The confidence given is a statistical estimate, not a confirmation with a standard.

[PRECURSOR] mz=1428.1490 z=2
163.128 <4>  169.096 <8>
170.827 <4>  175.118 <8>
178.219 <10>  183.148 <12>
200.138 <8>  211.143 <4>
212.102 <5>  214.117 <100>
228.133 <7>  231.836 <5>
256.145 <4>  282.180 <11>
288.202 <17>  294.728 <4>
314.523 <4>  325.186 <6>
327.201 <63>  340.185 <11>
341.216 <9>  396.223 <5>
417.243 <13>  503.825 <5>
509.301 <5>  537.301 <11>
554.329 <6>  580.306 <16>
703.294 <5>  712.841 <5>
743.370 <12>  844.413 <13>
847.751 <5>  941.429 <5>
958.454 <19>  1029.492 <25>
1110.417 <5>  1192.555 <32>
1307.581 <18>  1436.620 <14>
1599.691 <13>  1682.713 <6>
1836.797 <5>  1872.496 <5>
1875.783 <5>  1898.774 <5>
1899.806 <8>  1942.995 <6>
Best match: VNIINPIESEM[Oxidation]YEDYANTYYELR
Certainty: 99%
Next best: -
PTMs: oxidation on M11
Explained intensity: 80%
Bond coverage: 16 of 22
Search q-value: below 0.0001
From protein: Phosphate acetyltransferase (Fjoh_3529, A5FE25)
Residues: 438-460
Residues whose order the peaks leave open: V1-N2, I4-N5, P6-S9, E10-M11
Labelled peaks:
175.118  y_1
183.148  int. PI-CO
200.138  int. NI-CO
211.143  int. PI
212.102  int. NP
214.117  b_2
228.133  int. NI
288.202  y_2
325.186  int. INP
327.201  b_3
340.185  int. PIE
341.216  int. NII
417.243  y_3
537.301  b_5-NH3
554.329  b_5
580.306  y_4
703.294  int. PIESEM[Oxidation]
743.370  y_5
844.413  y_6
941.429  y_7-NH3
958.454  y_7
1029.492  y_8
1192.555  y_9
1307.581  y_10
1436.620  y_11
1599.691  y_12
1875.783  y_14

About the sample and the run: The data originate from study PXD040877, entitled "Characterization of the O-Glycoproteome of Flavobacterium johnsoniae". Organism of origin: Flavobacterium johnsoniae UW101. Sample details: strain: UW101; material: soluble fraction; extract: SDS-PAGE gel bands, trypsin digest. Proteolytic enzyme: trypsin. The peptides were measured on Orbitrap Fusion Lumos.